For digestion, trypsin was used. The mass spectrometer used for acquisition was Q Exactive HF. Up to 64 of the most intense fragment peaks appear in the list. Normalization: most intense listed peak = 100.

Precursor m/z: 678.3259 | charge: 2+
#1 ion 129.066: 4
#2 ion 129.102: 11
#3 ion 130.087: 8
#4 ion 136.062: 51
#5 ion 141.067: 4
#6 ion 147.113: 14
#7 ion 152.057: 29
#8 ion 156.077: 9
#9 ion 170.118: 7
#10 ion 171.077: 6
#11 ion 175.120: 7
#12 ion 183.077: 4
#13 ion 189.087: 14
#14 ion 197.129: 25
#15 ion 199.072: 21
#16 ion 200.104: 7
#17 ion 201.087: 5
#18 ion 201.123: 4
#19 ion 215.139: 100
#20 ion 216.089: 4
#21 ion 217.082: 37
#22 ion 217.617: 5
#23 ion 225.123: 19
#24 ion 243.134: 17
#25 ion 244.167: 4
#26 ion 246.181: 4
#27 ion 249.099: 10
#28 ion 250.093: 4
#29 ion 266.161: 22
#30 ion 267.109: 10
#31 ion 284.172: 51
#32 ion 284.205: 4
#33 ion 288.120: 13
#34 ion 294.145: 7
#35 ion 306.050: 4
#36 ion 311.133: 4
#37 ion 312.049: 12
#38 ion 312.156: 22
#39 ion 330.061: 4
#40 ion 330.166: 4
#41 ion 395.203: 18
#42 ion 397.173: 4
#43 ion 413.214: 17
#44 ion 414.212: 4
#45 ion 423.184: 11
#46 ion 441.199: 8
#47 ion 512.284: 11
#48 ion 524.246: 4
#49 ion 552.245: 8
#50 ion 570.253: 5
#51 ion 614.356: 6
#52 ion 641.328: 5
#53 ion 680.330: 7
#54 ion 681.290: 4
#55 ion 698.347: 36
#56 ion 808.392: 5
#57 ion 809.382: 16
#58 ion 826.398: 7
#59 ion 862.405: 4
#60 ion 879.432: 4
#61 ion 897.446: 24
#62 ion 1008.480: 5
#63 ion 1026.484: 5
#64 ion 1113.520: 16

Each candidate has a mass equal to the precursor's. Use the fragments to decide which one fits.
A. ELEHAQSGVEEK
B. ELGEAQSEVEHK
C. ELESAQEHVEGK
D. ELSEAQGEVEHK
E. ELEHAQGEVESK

D
The counts of b and y ions that match are 3 for A, 7 for B, 6 for C, 12 for D and 3 for E.

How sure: confident
Peak assignments: 215.139: a2, 284.172: y2, 217.082: internal SE, 698.347: y6, 897.446: y8, 266.161: y2-H2O, 312.156: b3-H2O, 199.072: internal SE-H2O, 225.123: b2-H2O, 395.203: y3-H2O, 243.134: b2, 413.214: y3, 809.382: y7-NH3, 1113.520: y10, 189.087: internal SE-CO, 147.113: y1, 288.120: internal SEA, 129.102: y1-H2O, 512.284: y4, 249.099: internal EH-H2O, 267.109: internal EH, 130.087: y1-NH3, 441.199: b4-H2O, 200.104: internal AQ, 680.330: y6-H2O, 826.398: y7, 641.328: y5, 808.392: y7-H2O, 1008.480: y9-H2O, 1026.484: y9, 201.087: internal EA, 879.432: y8-H2O, 330.166: b3, 201.123: internal LS, 183.077: internal EA-H2O